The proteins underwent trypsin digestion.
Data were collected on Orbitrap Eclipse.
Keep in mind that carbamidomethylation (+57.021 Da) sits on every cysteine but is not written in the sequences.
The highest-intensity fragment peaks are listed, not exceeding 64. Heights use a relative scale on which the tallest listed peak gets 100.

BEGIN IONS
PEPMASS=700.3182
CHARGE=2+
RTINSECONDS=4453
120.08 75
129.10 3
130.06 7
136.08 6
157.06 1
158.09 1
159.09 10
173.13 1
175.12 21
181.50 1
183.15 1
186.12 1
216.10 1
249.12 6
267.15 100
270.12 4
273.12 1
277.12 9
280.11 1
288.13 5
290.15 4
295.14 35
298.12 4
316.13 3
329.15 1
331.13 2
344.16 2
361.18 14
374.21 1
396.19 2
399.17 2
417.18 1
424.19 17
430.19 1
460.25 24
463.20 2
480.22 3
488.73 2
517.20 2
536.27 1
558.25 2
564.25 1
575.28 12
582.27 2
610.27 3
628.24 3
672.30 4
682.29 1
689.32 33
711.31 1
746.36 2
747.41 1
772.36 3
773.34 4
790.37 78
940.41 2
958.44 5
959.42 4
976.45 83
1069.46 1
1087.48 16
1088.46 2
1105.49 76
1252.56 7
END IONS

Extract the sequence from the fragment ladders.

With a charge of 2+, the precursor at m/z 700.3182 amounts to 1398.622 Da as a neutral molecule.

For the y series, read from the C-terminus and start from water plus a proton (19.018):
y1 175.12: +156.10 = R
y2 290.15: +115.03 = D
y3 361.18: +71.03 = A
y4 460.25: +99.07 = V
y5 575.28: +115.03 = D
y6 689.32: +114.04 = N
y7 790.37: +101.05 = T
y8 976.45: +186.08 = W
y9 1105.49: +129.04 = E
y10 1252.56: +147.07 = F
The gap from the last y ion to the whole peptide (MH+) is 147.07, which corresponds to F

b ladder, read from the N-terminal end, beginning with a proton (1.007):
b2 295.14: +294.13 = tentatively F + F
b3 424.19: +129.05 = E
b4 610.27: +186.08 = W
b5 711.31: +101.04 = T

The peptide comes out as FFEWTNDVADR, calculated mass 1398.620 Da.

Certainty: 0.99
Peak annotations: 267.15 [a2], 976.45 [y8], 790.37 [y7], 1105.49 [y9], 120.08 [imm. F], 295.14 [b2], 689.32 [y6], 460.25 [y4], 175.12 [y1], 424.19 [b3], 1087.48 [y9-H2O], 361.18 [y3], 575.28 [y5], 159.09 [imm. W], 277.12 [int(FE)], 1252.56 [y10], 249.12 [int(FE-CO)], 958.44 [y8-H2O], 288.13 [int(WT)], 290.15 [y2], 959.42 [y8-NH3], 270.12 [int(WT-H2O)], 773.34 [y7-NH3], 672.30 [y6-NH3], 298.12 [int(EW-H2O)], 610.27 [b4], 480.22 [y8-NH3^2], 316.13 [int(EW)], 772.36 [y7-H2O], 1088.46 [y9-NH3], 331.13 [int(TND)], 344.16 [y3-NH3], 396.19 [a3], 488.73 [y8^2], 582.27 [a4], 463.20 [int(FEW)], 399.17 [int(EWT-H2O)], 517.20 [int(WTND)], 558.25 [y5-NH3], 158.09 [y1-NH3], 430.19 [int(TNDV)], 216.10 [int(TN)], 417.18 [int(EWT)], 329.15 [int(NDV)], 711.31 [b5], 273.12 [y2-NH3]